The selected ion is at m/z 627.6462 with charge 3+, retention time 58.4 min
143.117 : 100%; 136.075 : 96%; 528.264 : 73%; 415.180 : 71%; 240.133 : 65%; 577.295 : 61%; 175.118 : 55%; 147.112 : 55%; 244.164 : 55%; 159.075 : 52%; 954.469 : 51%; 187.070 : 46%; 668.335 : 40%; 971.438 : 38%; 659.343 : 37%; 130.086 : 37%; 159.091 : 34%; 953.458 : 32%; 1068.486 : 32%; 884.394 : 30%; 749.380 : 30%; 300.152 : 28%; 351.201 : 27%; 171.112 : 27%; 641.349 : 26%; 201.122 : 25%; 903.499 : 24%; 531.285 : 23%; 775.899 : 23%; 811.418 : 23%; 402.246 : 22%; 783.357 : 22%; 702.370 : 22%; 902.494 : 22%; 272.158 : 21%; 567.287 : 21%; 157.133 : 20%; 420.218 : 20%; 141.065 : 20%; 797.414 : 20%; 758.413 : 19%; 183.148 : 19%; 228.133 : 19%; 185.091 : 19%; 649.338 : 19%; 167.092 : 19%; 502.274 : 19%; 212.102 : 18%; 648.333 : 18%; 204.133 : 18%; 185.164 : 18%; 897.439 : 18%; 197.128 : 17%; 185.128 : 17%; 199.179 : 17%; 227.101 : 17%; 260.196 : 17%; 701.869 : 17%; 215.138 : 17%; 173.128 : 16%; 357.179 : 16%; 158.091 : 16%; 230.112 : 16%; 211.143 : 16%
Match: (+57.02)-IEDLLATPSTDTFSSAR
Reliability: probable
Next best: -
Modified residues: carbamidomethylation on the N-terminus
Theoretical neutral mass: 1879.9163 Da
Share of listed intensity explained: 30%
Bonds covered: 12 of 16
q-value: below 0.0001
Order not shown by the fragments: A6-T7, S9-T10, S14-A16
Fragment annotation:
ion	m/z
a1	143.117
y1-NH3	158.091
b1	171.112
y1	175.118
a2	272.158
b2	300.152
b3	415.180
y4	420.218
b4	528.264
y5	567.287
b5	641.349
y6	668.335
y7	783.357
y9	971.438
y10	1068.486

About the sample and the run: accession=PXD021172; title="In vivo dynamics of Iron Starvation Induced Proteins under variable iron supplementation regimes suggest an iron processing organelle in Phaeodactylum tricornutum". Derived from Phaeodactylum tricornutum. For digestion, trypsin was used. Instrument of acquisition: Q Exactive Plus.